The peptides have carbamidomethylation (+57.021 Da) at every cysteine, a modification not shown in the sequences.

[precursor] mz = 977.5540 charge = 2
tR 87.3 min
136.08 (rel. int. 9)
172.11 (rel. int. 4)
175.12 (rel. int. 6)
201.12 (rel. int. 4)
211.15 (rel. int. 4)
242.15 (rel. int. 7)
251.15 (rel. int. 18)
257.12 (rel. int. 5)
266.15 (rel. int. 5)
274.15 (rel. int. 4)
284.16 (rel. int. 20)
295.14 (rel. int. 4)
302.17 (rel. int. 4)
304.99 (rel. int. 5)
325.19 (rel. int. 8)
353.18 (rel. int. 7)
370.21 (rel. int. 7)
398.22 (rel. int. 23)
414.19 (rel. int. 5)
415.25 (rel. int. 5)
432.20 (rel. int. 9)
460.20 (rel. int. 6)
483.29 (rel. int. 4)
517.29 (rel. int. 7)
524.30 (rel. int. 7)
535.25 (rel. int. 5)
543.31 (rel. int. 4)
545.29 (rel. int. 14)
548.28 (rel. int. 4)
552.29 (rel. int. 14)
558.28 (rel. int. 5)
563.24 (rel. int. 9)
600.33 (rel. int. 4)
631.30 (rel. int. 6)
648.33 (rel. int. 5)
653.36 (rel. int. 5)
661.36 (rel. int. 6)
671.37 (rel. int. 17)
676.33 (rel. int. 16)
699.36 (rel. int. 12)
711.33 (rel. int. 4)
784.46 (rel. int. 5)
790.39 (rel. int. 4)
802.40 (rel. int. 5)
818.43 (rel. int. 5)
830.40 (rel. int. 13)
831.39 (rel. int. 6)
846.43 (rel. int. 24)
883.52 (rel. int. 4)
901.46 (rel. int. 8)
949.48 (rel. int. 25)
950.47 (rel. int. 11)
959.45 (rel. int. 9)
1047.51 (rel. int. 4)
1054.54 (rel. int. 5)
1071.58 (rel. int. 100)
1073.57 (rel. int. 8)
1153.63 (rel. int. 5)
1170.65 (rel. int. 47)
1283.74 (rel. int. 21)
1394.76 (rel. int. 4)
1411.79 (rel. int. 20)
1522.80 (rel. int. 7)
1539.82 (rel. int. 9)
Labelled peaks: {"175.12": "y1 +R", "548.28": "y5", "661.36": "y6 +L", "790.39": "y7 +E", "1071.58": "y10 +PAL", "1170.65": "y11 +V", "1283.74": "y12 +I", "1411.79": "y13 +Q", "1539.82": "y14 +Q", "201.12": "b2 +IS", "302.17": "b3 +T", "415.25": "b4 +I", "543.31": "b5 +Q", "671.37": "b6 +Q", "784.46": "b7 +I", "883.52": "b8 +V", "1054.54": "y10-NH3", "1153.63": "y11-NH3", "1394.76": "y13-NH3", "1522.80": "y14-NH3", "284.16": "b3-H2O", "653.36": "b6-H2O", "242.15": "internal IQ", "257.12": "internal QQ", "370.21": "internal IQQ", "483.29": "internal IQQI"}
Proposed peptide: ISTIQQIVPALELANTSR
Confidence in the match: 0.99
Could also be: none
Calculated mass: 1953.0895 Da | Error: +2.0 ppm | Share of listed intensity explained: 49% | Order not shown by the fragments: I1-S2, P9-L11, A14-S17

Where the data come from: Proteins were subjected to digestion with trypsin. The measurements used Q Exactive HF-X as the mass spectrometer and HCD for fragmentation.